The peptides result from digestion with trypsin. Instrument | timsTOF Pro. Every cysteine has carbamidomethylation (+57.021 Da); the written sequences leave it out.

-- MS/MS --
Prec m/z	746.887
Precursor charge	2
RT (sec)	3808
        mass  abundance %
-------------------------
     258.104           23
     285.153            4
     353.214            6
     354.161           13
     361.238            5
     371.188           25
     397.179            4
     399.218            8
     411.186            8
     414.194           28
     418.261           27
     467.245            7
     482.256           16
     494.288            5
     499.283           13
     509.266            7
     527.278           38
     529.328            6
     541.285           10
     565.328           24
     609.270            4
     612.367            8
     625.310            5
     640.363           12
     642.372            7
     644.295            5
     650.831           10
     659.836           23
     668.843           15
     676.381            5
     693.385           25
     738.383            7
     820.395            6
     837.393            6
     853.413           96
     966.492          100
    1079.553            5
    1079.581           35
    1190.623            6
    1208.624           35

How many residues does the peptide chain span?
13 residues long.

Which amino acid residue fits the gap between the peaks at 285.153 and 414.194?
The spacing of 129.041 matches glutamate (E), whose residue mass is 129.043.

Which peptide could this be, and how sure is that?
1. GVQELLCQFGTLK (prob. 99%)

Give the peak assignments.
internal QE: 258.104
b3: 285.153
y3: 361.238
internal QEL: 371.188
b4: 414.194
y4: 418.261
a5: 499.283
b5-18: 509.266
b5: 527.278
y5: 565.328
a6: 612.367
b6: 640.363
y11-18^2: 659.836
y11^2: 668.843
y6: 693.385
y7: 853.413
y8: 966.492
y9: 1079.581
y10: 1208.624

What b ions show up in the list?
b3, b4, b5 and b6.